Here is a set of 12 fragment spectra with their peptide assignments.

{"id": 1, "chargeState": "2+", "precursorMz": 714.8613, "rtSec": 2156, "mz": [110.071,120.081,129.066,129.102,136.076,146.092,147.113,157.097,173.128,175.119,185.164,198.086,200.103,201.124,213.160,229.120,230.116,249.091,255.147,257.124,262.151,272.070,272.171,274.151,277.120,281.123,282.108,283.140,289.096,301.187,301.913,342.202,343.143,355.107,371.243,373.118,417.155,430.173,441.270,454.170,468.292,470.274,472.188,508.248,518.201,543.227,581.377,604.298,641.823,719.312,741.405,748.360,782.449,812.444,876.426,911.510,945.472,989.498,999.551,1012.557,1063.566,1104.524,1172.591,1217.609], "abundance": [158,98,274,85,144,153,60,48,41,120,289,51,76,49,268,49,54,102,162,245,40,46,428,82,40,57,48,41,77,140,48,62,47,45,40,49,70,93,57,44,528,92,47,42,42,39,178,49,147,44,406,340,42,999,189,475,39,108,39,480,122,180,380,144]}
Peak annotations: [(175.119, "y1"), (272.171, "y2"), (371.243, "y3"), (468.292, "y4"), (581.377, "y5"), (741.405, "y6"), (812.444, "y7"), (911.510, "y8"), (1012.557, "y9"), (1172.591, "y10"), (129.066, "b2"), (257.124, "b3"), (417.155, "b4"), (518.201, "b5"), (255.147, "y2-NH3"), (641.823, "y11-H2O 2+"), (173.128, "TV-CO internal"), (200.103, "AQ internal"), (201.124, "TV internal"), (289.096, "QC[Carbamidomethyl] internal")]
Candidate: GAQC[Carbamidomethyl]TVAC[Carbamidomethyl]LPVPR (confident, 99%)
Mods: carbamidomethylation on C4 and carbamidomethylation on C8 | Backbone bonds with an ion: 11 of 12 | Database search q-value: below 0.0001

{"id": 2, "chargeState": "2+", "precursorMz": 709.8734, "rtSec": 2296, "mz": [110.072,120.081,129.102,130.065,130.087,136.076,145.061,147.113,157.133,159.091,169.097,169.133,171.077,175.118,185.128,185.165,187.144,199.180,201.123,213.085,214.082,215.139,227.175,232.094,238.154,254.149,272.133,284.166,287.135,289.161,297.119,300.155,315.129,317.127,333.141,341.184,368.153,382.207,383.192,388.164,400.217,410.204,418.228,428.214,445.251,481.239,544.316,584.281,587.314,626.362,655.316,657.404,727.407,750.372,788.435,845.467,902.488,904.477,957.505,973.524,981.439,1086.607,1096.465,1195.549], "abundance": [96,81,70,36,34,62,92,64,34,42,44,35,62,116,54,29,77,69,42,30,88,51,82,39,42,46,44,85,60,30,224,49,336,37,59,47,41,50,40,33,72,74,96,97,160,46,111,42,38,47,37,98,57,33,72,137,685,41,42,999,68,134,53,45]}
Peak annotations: [(175.118, "y1"), (289.161, "y2"), (445.251, "y4"), (544.316, "y5"), (657.404, "y6"), (788.435, "y7"), (845.467, "y8"), (902.488, "y9"), (973.524, "y10"), (1086.607, "y11"), (145.061, "b2"), (232.094, "b3"), (333.141, "b4"), (272.133, "y2-NH3"), (214.082, "b3-H2O"), (315.129, "b4-H2O"), (428.214, "b5-H2O"), (157.133, "IA-CO internal"), (185.128, "IA internal"), (187.144, "TI-CO internal"), (215.139, "TI internal"), (317.127, "AGGM internal")]
Candidate: SGSTIAGGMLVGVNR (confident, 99%)
Mods: none | Backbone bonds with an ion: 12 of 14 | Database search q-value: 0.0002

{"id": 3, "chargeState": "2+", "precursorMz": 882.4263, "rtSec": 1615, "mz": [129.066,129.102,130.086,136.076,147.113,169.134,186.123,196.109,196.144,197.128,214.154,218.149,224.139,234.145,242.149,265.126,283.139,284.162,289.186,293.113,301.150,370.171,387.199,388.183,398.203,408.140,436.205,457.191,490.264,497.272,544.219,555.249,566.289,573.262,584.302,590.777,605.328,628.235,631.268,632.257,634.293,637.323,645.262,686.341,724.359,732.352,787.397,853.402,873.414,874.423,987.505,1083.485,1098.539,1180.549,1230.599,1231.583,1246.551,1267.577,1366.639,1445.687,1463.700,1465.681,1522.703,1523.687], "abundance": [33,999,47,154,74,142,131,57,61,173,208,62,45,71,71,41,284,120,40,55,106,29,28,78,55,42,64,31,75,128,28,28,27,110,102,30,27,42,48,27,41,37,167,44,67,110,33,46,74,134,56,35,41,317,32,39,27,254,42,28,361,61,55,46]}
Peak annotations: [(147.113, "y1"), (234.145, "y2"), (436.205, "y4"), (573.262, "y5"), (686.341, "y6"), (787.397, "y7"), (874.423, "y8"), (987.505, "y9"), (1230.599, "y11"), (1522.703, "y13"), (242.149, "b2"), (129.102, "y1-H2O"), (130.086, "y1-NH3"), (555.249, "y5-H2O"), (1098.539, "y10-NH3"), (224.139, "b2-H2O"), (387.199, "b3-H2O"), (388.183, "b3-NH3"), (631.268, "b5-H2O"), (632.257, "b5-NH3"), (214.154, "a2"), (873.414, "p-H2O 2+"), (408.140, "YED internal"), (136.076, "immonium Y")]
Candidate: QIYEDQLSTLHSDSK (confident, 99%)
Mods: none | Backbone bonds with an ion: 10 of 14 | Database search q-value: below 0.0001

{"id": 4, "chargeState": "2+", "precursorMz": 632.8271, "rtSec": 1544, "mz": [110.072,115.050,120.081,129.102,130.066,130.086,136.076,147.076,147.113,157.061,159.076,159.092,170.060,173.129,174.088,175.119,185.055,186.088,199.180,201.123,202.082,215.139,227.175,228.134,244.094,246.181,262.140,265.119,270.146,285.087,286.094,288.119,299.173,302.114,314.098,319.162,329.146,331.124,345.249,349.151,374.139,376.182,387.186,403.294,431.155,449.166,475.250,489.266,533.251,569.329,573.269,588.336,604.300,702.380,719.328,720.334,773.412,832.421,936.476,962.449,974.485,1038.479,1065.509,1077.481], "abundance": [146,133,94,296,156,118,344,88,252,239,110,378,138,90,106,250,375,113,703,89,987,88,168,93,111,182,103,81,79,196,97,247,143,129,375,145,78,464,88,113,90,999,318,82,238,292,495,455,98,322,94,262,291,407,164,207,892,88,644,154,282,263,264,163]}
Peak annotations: [(147.113, "y1"), (489.266, "y5"), (1038.479, "y10"), (227.175, "b2"), (974.485, "b9"), (129.102, "y1-H2O"), (130.086, "y1-NH3"), (199.180, "a2")]
Candidate: IISSLM[Oxidation]DPTSGK (fairly confident, 90%)
Mods: oxidation on M6 | Backbone bonds with an ion: 4 of 11 | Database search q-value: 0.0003

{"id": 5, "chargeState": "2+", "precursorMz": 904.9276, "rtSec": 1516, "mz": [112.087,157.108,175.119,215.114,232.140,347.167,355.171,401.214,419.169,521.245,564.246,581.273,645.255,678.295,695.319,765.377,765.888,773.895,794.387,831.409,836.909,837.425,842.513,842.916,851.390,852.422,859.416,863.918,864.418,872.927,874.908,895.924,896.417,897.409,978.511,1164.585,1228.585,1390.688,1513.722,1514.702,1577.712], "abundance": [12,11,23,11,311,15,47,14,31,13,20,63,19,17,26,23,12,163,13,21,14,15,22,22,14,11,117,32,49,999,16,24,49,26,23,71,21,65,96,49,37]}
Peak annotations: [(175.119, "y1"), (232.140, "y2"), (347.167, "y3"), (581.273, "y5"), (695.319, "y6"), (794.387, "y7"), (978.511, "y9"), (1164.585, "y10"), (1390.688, "y12"), (773.895, "y13 2+"), (831.409, "y14 2+"), (419.169, "b3"), (1228.585, "b10"), (1577.712, "b13"), (157.108, "y1-H2O"), (215.114, "y2-NH3"), (564.246, "y5-NH3"), (678.295, "y6-NH3"), (765.377, "y13-NH3 2+"), (355.171, "b3-CH4SO"), (1513.722, "b13-CH4SO"), (872.927, "p-CH4SO 2+"), (895.924, "p-H2O 2+"), (896.417, "p-NH3 2+"), (112.087, "immonium R-NH3")]
Candidate: M[Oxidation]DRPEWIAVNPHDGR (confident, 99%)
Mods: oxidation on M1 | Backbone bonds with an ion: 11 of 14 | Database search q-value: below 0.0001

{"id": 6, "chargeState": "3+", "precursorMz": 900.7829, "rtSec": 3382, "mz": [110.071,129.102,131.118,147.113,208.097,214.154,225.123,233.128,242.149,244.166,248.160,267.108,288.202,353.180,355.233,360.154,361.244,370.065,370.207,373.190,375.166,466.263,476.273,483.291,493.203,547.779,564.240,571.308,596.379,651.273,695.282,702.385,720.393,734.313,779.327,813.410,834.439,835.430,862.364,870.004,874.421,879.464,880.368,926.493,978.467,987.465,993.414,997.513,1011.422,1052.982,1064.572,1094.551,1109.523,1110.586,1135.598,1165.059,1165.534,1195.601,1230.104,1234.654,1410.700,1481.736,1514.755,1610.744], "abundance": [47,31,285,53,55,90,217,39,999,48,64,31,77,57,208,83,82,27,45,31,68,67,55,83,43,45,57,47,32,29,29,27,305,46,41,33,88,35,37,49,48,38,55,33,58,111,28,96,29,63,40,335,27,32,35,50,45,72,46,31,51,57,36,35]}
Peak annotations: [(147.113, "y1"), (248.160, "y2"), (361.244, "y3"), (476.273, "y4"), (720.393, "y6"), (834.439, "y7"), (997.513, "y8"), (1094.551, "y9"), (547.779, "y9 2+"), (1195.601, "y10"), (1410.700, "y12"), (1481.736, "y13"), (1610.744, "y14"), (874.421, "y15 2+"), (987.465, "y17 2+"), (1052.982, "y18 2+"), (1109.523, "y19 2+"), (1230.104, "y21 2+"), (242.149, "b2"), (355.233, "b3"), (483.291, "b4"), (596.379, "b5"), (129.102, "y1-H2O"), (702.385, "y6-H2O"), (978.467, "y17-H2O 2+"), (1165.059, "y20-NH3 2+"), (225.123, "b2-NH3"), (466.263, "b4-NH3"), (214.154, "a2"), (267.108, "EH internal"), (360.154, "PFD internal"), (370.207, "QIQ internal"), (373.190, "QIM internal"), (375.166, "PYN internal"), (493.203, "PEHE internal"), (564.240, "PEHEA internal"), (651.273, "PEHEAS internal"), (734.313, "PYNPFD internal"), (110.071, "immonium H")]
Candidate: LQIQIMPEHEASQTPYNPFDLTK (confident, 99%)
Mods: none | Backbone bonds with an ion: 18 of 22 | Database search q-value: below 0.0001

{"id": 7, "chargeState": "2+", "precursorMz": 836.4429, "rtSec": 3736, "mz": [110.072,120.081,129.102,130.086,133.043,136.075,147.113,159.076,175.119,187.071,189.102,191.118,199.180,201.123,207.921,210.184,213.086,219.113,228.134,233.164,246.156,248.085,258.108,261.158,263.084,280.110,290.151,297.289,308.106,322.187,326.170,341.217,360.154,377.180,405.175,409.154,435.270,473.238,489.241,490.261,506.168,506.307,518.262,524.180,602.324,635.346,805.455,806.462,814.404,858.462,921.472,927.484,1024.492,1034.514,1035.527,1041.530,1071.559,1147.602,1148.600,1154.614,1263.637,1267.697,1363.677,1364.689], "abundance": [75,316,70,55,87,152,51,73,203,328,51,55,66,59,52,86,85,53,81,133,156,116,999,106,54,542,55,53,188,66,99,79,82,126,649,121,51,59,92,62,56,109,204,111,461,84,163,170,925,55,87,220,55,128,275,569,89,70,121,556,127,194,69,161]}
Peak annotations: [(175.119, "y1"), (246.156, "y2"), (489.241, "y5"), (602.324, "y6"), (814.404, "y8"), (927.484, "y9"), (1041.530, "y10"), (1154.614, "y11"), (1267.697, "y12"), (187.071, "b2"), (258.108, "b3"), (405.175, "b4"), (518.262, "b5"), (858.462, "b8"), (159.076, "a2"), (377.180, "a4"), (191.118, "AF-CO internal"), (213.086, "PD internal"), (219.113, "AF internal"), (228.134, "IN internal"), (233.164, "FI-CO internal"), (261.158, "FI internal"), (290.151, "AAF internal"), (326.170, "LPD internal"), (341.217, "IIN internal"), (120.081, "immonium F")]
Candidate: DAAFIINLPDLGGEAR (confident, 99%)
Mods: none | Backbone bonds with an ion: 11 of 15 | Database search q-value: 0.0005

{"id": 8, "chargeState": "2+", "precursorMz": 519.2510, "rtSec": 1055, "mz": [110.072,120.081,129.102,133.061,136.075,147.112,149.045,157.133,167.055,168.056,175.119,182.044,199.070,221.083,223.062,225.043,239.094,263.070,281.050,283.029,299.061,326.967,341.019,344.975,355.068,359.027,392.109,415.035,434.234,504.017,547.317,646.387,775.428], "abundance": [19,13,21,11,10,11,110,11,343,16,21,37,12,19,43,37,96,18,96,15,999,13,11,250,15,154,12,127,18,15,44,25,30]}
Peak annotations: [(175.119, "y1"), (434.234, "y4"), (547.317, "y5"), (646.387, "y6"), (775.428, "y7"), (263.070, "b2"), (392.109, "b3"), (199.070, "b2-CH4SO")]
Candidate: DM[Oxidation]EVLATSR (fairly confident, 90%)
Mods: oxidation on M2 | Backbone bonds with an ion: 5 of 8 | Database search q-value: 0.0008

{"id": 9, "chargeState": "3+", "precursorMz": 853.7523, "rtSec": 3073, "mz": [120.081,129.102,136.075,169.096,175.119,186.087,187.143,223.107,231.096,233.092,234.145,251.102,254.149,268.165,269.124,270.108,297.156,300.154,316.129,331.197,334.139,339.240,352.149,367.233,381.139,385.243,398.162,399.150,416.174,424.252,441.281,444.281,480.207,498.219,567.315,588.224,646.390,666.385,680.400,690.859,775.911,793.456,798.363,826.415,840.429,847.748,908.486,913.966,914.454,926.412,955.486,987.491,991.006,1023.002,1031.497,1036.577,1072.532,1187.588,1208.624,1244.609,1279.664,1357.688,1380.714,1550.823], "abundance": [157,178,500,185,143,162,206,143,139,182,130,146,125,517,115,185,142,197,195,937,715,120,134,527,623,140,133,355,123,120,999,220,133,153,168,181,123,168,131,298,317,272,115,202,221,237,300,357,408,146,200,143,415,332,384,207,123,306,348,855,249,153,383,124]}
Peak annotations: [(175.119, "y1"), (646.390, "y6"), (793.456, "y7"), (908.486, "y8"), (1036.577, "y9"), (1208.624, "y11"), (1279.664, "y12"), (1380.714, "y13"), (690.859, "y13 2+"), (1550.823, "y15"), (775.911, "y15 2+"), (840.429, "y16 2+"), (913.966, "y17 2+"), (987.491, "y18 2+"), (1023.002, "y19 2+"), (1072.532, "y20 2+"), (1187.588, "y22 2+"), (186.087, "b2"), (416.174, "b4"), (441.281, "y4-NH3"), (955.486, "y18-CH4SO 2+"), (991.006, "y19-CH4SO 2+"), (269.124, "b3-H2O"), (270.108, "b3-NH3"), (399.150, "b4-NH3"), (498.219, "b5-NH3"), (847.748, "p-H2O 3+"), (231.096, "TE internal"), (300.154, "EVA internal"), (316.129, "FEG-H2O internal"), (334.139, "FEG internal"), (385.243, "TLVA internal"), (120.081, "immonium F")]
Candidate: QGTEVAM[Oxidation]FEGITAGDKDFSTLVAR (confident, 99%)
Mods: oxidation on M7 | Backbone bonds with an ion: 15 of 23 | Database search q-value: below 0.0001

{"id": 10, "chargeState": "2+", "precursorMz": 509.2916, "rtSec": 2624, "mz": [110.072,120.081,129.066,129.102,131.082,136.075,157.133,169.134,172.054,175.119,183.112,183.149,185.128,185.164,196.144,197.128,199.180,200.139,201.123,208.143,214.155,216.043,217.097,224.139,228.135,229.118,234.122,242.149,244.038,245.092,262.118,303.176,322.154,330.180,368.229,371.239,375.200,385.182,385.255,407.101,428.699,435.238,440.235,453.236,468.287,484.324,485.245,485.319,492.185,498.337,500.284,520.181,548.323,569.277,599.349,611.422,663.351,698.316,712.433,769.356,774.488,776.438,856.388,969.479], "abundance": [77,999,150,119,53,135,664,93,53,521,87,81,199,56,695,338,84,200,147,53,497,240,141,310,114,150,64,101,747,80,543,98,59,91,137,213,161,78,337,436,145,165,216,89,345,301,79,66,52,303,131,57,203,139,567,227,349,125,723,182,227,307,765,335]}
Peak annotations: [(175.119, "y1"), (322.154, "y2"), (435.238, "y3"), (548.323, "y4"), (663.351, "y5"), (776.438, "y6"), (242.149, "b2"), (371.239, "y3-CH4SO"), (484.324, "y4-CH4SO"), (599.349, "y5-CH4SO"), (712.433, "y6-CH4SO"), (224.139, "b2-H2O"), (453.236, "b4-NH3"), (214.155, "a2"), (500.284, "p-H2O 2+")]
Candidate: QIIDILM[Oxidation]R (confident, 99%)
Mods: oxidation on M7 | Backbone bonds with an ion: 6 of 7 | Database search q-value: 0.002

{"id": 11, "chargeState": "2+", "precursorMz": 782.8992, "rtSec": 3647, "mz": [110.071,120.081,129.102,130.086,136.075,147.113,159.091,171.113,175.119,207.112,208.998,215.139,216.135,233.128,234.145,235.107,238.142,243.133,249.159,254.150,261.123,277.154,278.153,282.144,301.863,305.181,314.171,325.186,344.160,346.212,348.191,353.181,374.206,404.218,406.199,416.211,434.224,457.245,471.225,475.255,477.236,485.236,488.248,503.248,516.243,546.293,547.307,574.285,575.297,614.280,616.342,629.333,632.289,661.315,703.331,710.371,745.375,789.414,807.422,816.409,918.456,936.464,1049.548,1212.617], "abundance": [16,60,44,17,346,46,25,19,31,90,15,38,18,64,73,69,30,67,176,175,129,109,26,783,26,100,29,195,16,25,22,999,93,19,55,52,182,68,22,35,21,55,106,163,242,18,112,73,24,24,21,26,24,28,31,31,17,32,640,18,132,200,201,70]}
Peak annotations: [(147.113, "y1"), (234.145, "y2"), (305.181, "y3"), (434.224, "y4"), (547.307, "y5"), (710.371, "y6"), (807.422, "y7"), (404.218, "y7 2+"), (936.464, "y8"), (1049.548, "y9"), (1212.617, "y10"), (282.144, "b3"), (353.181, "b4"), (516.243, "b5"), (629.333, "b6"), (129.102, "y1-H2O"), (130.086, "y1-NH3"), (216.135, "y2-H2O"), (416.211, "y4-H2O"), (789.414, "y7-H2O"), (918.456, "y8-H2O"), (254.150, "a3"), (325.186, "a4"), (488.248, "a5"), (171.113, "AV internal"), (207.112, "AY-CO internal"), (215.139, "LE-CO internal"), (233.128, "PY-CO internal"), (235.107, "AY internal"), (243.133, "LE internal"), (249.159, "YL-CO internal"), (261.123, "PY internal"), (277.154, "YL internal"), (314.171, "IEA internal"), (348.191, "AYL internal"), (374.206, "PYI internal"), (406.199, "YLE internal"), (477.236, "AYLE internal"), (503.248, "YLEP internal"), (574.285, "PYIEA internal"), (661.315, "PYIEAS internal"), (136.075, "immonium Y")]
Candidate: [Gln->pyro-Glu]-QAVAYLEPYIEASK (confident, 99%)
Mods: cyclisation to pyroglutamate on the N-terminus | Backbone bonds with an ion: 11 of 13 | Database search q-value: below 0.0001

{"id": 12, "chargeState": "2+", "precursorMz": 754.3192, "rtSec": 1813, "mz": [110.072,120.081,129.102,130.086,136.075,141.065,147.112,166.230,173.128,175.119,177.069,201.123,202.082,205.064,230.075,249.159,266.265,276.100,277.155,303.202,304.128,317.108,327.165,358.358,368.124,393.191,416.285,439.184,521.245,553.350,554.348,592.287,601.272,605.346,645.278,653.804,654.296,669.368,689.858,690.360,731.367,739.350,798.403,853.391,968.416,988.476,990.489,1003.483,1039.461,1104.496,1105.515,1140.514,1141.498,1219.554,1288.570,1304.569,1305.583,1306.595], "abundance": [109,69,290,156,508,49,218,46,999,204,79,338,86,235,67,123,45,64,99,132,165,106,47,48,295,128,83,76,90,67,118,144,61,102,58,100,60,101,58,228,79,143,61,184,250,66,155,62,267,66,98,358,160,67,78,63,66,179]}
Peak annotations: [(175.119, "y1"), (393.191, "y3"), (521.245, "y4"), (592.287, "y5"), (739.350, "y6"), (853.391, "y7"), (968.416, "y8"), (1039.461, "y9"), (1140.514, "y10"), (205.064, "b2"), (368.124, "b3"), (141.065, "b2-CH4SO"), (304.128, "b3-CH4SO"), (177.069, "a2"), (120.081, "immonium F"), (136.075, "immonium Y")]
Candidate: M[Oxidation]GYTADNFAQSMR (confident, 99%)
Mods: oxidation on M1 | Backbone bonds with an ion: 10 of 12 | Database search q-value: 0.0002

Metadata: Enzyme used for proteolysis: trypsin. The spectra come from Q Exactive, and fragmentation was by HCD.